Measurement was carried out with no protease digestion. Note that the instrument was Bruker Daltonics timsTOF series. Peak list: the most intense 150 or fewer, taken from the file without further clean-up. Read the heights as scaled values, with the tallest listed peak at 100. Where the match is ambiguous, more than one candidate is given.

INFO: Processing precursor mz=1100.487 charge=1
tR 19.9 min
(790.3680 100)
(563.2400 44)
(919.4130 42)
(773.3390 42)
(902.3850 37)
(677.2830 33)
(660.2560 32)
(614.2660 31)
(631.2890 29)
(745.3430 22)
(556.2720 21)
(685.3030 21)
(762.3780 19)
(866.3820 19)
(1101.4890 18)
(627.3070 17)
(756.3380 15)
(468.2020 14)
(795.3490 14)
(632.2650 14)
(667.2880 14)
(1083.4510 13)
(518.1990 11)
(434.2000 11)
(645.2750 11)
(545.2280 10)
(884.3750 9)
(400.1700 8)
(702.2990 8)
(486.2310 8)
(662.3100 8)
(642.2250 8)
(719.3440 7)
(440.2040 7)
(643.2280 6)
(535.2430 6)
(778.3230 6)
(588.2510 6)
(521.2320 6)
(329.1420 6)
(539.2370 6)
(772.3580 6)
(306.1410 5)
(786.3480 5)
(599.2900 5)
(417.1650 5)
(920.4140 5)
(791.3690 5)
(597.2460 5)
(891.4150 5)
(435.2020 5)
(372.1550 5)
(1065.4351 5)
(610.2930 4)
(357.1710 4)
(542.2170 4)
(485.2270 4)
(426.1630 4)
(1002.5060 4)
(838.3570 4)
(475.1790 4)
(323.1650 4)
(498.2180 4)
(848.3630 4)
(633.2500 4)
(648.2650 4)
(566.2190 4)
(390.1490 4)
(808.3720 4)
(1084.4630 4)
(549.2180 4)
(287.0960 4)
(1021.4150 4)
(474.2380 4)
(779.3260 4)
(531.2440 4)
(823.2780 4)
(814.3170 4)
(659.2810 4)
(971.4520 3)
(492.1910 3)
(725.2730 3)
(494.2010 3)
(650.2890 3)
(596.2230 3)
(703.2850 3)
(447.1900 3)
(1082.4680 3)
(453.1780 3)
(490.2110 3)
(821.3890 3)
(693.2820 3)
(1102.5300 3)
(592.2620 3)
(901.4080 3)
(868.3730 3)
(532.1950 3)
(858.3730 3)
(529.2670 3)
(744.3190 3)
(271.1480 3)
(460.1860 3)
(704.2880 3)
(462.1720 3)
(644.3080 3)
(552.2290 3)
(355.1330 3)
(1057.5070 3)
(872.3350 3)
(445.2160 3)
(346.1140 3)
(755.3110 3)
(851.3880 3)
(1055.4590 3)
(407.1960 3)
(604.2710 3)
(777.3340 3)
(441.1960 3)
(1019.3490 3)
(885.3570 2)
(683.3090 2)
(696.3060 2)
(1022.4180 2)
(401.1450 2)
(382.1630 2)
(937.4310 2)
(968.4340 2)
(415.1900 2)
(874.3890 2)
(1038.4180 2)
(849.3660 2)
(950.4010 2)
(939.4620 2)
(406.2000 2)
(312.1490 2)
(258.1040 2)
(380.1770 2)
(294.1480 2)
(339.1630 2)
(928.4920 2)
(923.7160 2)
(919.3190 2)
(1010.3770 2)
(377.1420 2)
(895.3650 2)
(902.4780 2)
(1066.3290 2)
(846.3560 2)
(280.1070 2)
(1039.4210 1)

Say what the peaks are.
667.29 = y5, 795.35 = y6 +Q, 866.38 = y7 +A, 306.14 = b3 +YAA, 434.20 = b4 +Q, 563.24 = b5 +E, 677.28 = b6 +N, 790.37 = b7 +L, 919.41 = b8 +E, 406.20 = y3-H2O, 777.33 = y6-H2O, 778.32 = y6-NH3, 848.36 = y7-H2O, 545.23 = b5-H2O, 659.28 = b6-H2O, 660.26 = b6-NH3, 772.36 = b7-H2O, 773.34 = b7-NH3, 901.41 = b8-H2O, 902.39 = b8-NH3, 535.24 = a5, 762.38 = a7, 891.42 = a8, 1082.47 = prec-H2O, 1083.45 = prec-NH3, 258.10 = internal-QE, 329.14 = internal-AQE, 339.16 = internal-ENL-H2O, 357.17 = internal-ENL, 485.23 = internal-QENL, 435.20 = b4 isotope, 779.33 = y6-NH3 isotope, 791.37 = b7 isotope, 849.37 = y7-H2O isotope, 920.41 = b8 isotope, 1084.46 = prec-NH3 isotope

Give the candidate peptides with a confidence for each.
{"YAAQENLEY": 0.99}

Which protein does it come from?
F-box only protein 21 (FBXO21, O94952), residues 562 to 570.

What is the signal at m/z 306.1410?
m/z 306.1410 represents b3, namely the first 3 residues (YAA), charge 1+.

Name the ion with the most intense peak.
The peak at m/z 790.3680 belongs to b7, i.e. the first 7 residues (YAAQENL), charge 1+.